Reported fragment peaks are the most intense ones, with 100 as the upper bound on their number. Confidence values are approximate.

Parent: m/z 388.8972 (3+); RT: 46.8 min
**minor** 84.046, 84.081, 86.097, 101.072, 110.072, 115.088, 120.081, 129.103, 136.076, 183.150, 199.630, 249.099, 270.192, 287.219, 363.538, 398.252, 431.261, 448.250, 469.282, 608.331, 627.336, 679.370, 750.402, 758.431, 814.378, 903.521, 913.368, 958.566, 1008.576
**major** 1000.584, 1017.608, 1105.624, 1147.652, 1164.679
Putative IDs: {"RIQAARFRF": "strong, 90%"}
Molecular formula: C53H85N19O11; Calculated monoisotopic mass: 1163.6676 Da; Precursor mass error: +1.9 ppm; Share of listed intensity explained: 42%; Bond coverage: 3 of 8; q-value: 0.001; From protein: Cortactin-binding protein 2 (CTTNBP2, Q8WZ74); Location: 444-452; Neutral mass: 1163.670 Da
Identified fragments: 448.250 -> y7++, 1008.576 -> y8 +I, 270.192 -> b2 +RI, 398.252 -> b3 +Q, 199.630 -> b3++, 608.331 -> y4-NH3, 679.370 -> y5-NH3, 750.402 -> y6-NH3, 1164.679 -> parent, 84.046 -> immonium Q-NH3, 86.097 -> immonium L/I, 101.072 -> immonium Q, 120.081 -> immonium F

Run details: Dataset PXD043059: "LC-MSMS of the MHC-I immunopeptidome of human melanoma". This one is from Homo sapiens. Experimental condition: extract: MHC class I immunoprecipitated peptides. The peptides were analyzed without enzymatic digestion. Note that the instrument was orbitrap.